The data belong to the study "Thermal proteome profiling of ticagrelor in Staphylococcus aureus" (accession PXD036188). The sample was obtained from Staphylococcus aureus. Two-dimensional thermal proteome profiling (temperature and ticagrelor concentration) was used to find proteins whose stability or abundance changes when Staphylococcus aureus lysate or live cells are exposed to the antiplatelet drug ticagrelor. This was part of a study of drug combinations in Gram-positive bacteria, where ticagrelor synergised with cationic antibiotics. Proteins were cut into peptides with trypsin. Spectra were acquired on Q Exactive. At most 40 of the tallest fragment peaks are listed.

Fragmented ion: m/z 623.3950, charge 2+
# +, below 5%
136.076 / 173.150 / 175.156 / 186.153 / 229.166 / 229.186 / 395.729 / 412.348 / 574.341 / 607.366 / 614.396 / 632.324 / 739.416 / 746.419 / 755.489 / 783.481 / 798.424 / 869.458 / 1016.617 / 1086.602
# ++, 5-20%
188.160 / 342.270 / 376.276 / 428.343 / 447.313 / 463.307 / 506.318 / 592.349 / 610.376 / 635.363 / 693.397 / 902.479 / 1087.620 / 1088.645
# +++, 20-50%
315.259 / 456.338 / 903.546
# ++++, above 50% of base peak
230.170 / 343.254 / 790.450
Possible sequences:
1. [TMT6plex]-ILPTESK[TMT6plex] (0.99)
Modified residues: a TMT 6/10/11-plex tag on the N-terminus and a TMT 6/10/11-plex tag on K7; Chemical formula: C51[13C]8H102N10[15N]2O16; Error: +0.7 ppm; Intensity explained: 73%; Bond coverage: 6 of 6; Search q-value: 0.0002; Stretches of unproven order: none
Fragment annotation:
- cleaved tag, 230.170
- a1+, 315.259
- b1+, 343.254
- y1+, 376.276
- y5++, 395.729
- a2+, 428.343
- b2+, 456.338
- y2+, 463.307
- y3-H2O+, 574.341
- y3+, 592.349
- y4+, 693.397
- a5+, 755.489
- b5+, 783.481
- y5+, 790.450